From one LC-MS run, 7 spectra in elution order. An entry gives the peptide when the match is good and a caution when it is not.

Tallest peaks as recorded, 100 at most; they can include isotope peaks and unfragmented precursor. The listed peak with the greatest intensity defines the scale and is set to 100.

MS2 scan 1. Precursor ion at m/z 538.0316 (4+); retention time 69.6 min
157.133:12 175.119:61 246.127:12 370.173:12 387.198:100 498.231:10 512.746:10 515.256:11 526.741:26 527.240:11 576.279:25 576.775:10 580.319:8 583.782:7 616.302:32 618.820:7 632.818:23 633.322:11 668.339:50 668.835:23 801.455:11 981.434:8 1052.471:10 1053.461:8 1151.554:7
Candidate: GLLEDSHYHVLAVVTQPDR
ID confidence: 90%
Other possibilities: none found
Chemical formula: C95H149N27O30 | Error: +0.4 ppm | Organism: Streptococcus mutans
What each peak is: 387.198 is y3 | 175.119 is y1 | 668.339 is b12^2 | 616.302 is y5 | 526.741 is b9^2 | 576.279 is b10^2 | 632.818 is b11^2 | 668.835 is b12^2 M+1 | 370.173 is y3-17 | 527.240 is b9^2 M+1 | 515.256 is y4 | 633.322 is b11^2 M+1 | 576.775 is b10^2 M+1 | 1052.471 is b9 | 498.231 is y4-17 | 1151.554 is b10

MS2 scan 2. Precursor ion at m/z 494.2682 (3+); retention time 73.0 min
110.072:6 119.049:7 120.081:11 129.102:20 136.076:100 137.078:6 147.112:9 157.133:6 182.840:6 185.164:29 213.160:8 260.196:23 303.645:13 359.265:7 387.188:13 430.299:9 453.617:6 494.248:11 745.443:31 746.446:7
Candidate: LVGSDTYSDLAVIK
ID confidence: 90%
Other possibilities: none found
Chemical formula: C66H109N15O23 | Error: +0.5 ppm | Organism: Streptococcus mutans
What each peak is: 136.076 is imm Y | 745.443 is y7 | 185.164 is a2 | 260.196 is y2 | 129.102 is y1-18 | 387.188 is internal SDLA | 430.299 is y4 | 147.112 is y1 | 213.160 is b2 | 746.446 is y7 M+1 | 359.265 is y3 | 137.078 is imm Y M+1

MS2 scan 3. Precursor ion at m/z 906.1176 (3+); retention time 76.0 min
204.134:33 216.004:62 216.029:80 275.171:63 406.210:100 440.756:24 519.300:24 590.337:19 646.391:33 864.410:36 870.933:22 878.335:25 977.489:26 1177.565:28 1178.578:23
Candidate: KGITVFPHVGGSTEEAELNC(cam)AIMAGK
ID confidence: 90%
Other possibilities: none found
Chemical formula: C117H190N32O38S2 | Error: -1.9 ppm | Organism: Streptococcus mutans
What each peak is: 406.210 is y4 | 275.171 is y3 | 864.410 is y8 | 204.134 is y2 | 646.391 is b6 | 1177.565 is y11 | 977.489 is y9 | 519.300 is y5 | 440.756 is b8^2 | 1178.578 is y11 M+1 | 590.337 is y6

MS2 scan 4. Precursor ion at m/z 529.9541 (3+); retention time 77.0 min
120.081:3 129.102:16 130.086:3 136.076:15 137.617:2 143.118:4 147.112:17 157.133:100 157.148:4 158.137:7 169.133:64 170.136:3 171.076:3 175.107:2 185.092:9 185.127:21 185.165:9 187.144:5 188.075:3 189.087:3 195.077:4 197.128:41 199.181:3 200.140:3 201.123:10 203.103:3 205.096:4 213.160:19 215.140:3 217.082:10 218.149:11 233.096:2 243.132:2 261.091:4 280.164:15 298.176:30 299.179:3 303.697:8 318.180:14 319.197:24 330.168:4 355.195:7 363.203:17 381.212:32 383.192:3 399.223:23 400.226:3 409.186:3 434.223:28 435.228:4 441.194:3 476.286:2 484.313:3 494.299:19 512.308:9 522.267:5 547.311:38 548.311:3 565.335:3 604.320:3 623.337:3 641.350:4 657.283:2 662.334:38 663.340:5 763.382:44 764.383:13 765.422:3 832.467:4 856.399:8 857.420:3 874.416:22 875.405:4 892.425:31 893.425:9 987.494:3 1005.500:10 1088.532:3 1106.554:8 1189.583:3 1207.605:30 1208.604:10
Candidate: AIPVTTIETDLDTAK
ID confidence: 99%
Other possibilities: none found
Chemical formula: C69H118N16O26 | Error: +0.1 ppm | Organism: Streptococcus mutans
What each peak is: 157.133 is a2 | 169.133 is internal PV-28 | 763.382 is y7 | 197.128 is internal PV | 662.334 is y6 | 547.311 is y5 | 892.425 is y8 | 298.176 is internal PVT | 1207.605 is y11 | 434.223 is y4 | 319.197 is y3 | 399.223 is internal PVTT | 874.416 is y8-18 | 185.127 is b2 | 147.112 is y1 | 129.102 is y1-18 | 280.164 is internal PVT-18 | 764.383 is y7 M+1 | 218.149 is y2 | 217.082 is internal TD | 1208.604 is y11 M+1 | 1005.500 is y9 | 201.123 is y2-17 | 185.092 is internal TT-18 | 893.425 is y8 M+1 | 512.308 is internal PVTTI | 1106.554 is y10 | 158.137 is a2 M+1 | 663.340 is y6 M+1 | 187.144 is internal TI-28 | 641.350 is internal PVTTIE | 875.405 is y8-17 | 330.168 is internal TDL | 435.228 is y4 M+1 | 189.087 is internal TD-28 | 565.335 is b6-18 | 1189.583 is y11-18 | 215.140 is internal TI | 299.179 is internal PVT M+1 | 1088.532 is y10-18 | 203.103 is internal TT | 400.226 is internal PVTT M+1 | 987.494 is y9-18 | 170.136 is internal PV-28 M+1 | 200.140 is y2-18 | 548.311 is y5 M+1 | 130.086 is y1-17 | 243.132 is internal IE | 175.107 is internal TT-28

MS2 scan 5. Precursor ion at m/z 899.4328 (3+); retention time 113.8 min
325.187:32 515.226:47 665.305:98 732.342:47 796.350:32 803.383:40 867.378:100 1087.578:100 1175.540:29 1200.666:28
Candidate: EAGAWPVQFGTITVSDGIAMGTQGM(ox)R
ID confidence: 60%
Other possibilities: none found
What each peak is: 867.378 is y8 | 665.305 is y6 | 515.226 is b5 | 732.342 is y7-64 | 803.383 is y8-64 | 796.350 is y7 | 325.187 is internal PVQ | 1175.540 is y12-64

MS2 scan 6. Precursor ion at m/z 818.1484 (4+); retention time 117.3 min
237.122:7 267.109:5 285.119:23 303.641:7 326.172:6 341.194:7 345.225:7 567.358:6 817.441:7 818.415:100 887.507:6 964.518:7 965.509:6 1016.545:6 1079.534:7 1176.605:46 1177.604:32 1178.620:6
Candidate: NSTYPIDLIVSHM(ox)SEINYPDFSYLLGHK
ID confidence: 60%
Other possibilities: none found
What each peak is: 1176.605 is y10 | 1177.604 is y10 M+1 | 285.119 is b3-18 | 341.194 is y3 | 964.518 is y8 | 1079.534 is y9 | 326.172 is internal PID | 567.358 is y5

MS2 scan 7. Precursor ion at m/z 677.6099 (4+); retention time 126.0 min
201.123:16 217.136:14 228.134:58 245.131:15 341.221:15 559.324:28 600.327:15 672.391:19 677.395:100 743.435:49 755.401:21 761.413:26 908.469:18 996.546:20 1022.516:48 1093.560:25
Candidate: MLLNQIAPSILAADYANFESELKR
ID confidence: 90%
Other possibilities: none found
Chemical formula: C121H195N31O37S | Error: +2.0 ppm | Organism: Streptococcus mutans
What each peak is: 228.134 is internal LN | 1022.516 is y8 | 761.413 is y6 | 1093.560 is y9 | 908.469 is y7 | 201.123 is internal SI | 600.327 is b5 | 245.131 is b2 | 217.136 is a2

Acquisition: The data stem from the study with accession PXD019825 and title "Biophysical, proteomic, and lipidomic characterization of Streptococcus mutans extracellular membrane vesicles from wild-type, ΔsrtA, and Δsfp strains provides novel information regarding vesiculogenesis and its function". The sample comes from Streptococcus mutans serotype C. Recorded for this sample: material: cytoplasmic membrane; medium: Terleckyj defined medium; genotype: sfp deletion. Protein digestion was performed with trypsin. The data come from Q Exactive HF.